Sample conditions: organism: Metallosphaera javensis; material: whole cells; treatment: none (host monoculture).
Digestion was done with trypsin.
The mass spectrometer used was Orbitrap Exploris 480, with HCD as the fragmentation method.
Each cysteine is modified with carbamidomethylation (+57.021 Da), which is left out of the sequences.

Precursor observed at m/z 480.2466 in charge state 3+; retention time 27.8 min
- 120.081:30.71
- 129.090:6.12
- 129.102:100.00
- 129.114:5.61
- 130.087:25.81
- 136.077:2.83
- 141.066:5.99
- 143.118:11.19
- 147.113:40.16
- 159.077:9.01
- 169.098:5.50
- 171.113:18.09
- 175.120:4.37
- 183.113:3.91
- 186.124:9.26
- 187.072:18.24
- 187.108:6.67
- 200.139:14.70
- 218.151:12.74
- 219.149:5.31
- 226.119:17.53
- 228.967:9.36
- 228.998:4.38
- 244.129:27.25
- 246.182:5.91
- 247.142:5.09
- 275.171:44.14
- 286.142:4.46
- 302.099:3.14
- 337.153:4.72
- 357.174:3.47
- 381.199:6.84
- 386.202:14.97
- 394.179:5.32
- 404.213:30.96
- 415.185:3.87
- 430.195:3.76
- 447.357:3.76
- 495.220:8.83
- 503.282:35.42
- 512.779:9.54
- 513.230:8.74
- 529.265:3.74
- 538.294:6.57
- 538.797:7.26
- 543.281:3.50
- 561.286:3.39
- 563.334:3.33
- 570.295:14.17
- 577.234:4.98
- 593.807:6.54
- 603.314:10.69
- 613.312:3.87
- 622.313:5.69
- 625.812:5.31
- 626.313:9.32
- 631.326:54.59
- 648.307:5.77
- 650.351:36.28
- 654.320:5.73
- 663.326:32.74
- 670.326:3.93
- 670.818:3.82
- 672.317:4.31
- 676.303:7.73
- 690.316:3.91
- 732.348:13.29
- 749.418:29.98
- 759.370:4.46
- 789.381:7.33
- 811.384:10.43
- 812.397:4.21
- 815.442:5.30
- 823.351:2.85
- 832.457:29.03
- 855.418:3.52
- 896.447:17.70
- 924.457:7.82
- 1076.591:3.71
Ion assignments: 120.081 F immonium; 129.102 y1-H2O; 130.087 y1-NH3; 143.118 a2; 147.113 y1; 159.077 internal-GE-CO; 171.113 b2; 187.072 internal-GE; 200.139 y2-H2O; 218.151 y2; 244.129 internal-DK; 275.171 y3; 286.142 internal-VEG; 302.099 internal-GED; 337.153 b6-NH3++; 357.174 internal-VEGA; 386.202 y4-H2O; 394.179 internal-M(ox)VF; 404.213 y4; 415.185 b4; 430.195 internal-GEDK; 503.282 y5; 512.779 y9++; 538.294 y10-CH4SO++; 538.797 y10-CH4SO++ iso1; 543.281 b5; 561.286 y10-H2O++; 570.295 y10++; 625.812 y11-H2O++; 626.313 b6-CH4SO; 631.326 y12-CH4SO++; 650.351 y6; 654.320 y12-H2O++; 663.326 y12++; 690.316 b6; 749.418 y7; 789.381 b7; 832.457 y8-CH4SO; 896.447 y8
Possible identities:
1) IGEDKM(ox)VFVEGAK | high, 99%
Elemental formula: C63H103N15O21S
Calculated mass: 1437.7174 Da
Error: +0.4 ppm
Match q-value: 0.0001
Order not fixed by the main ion series: none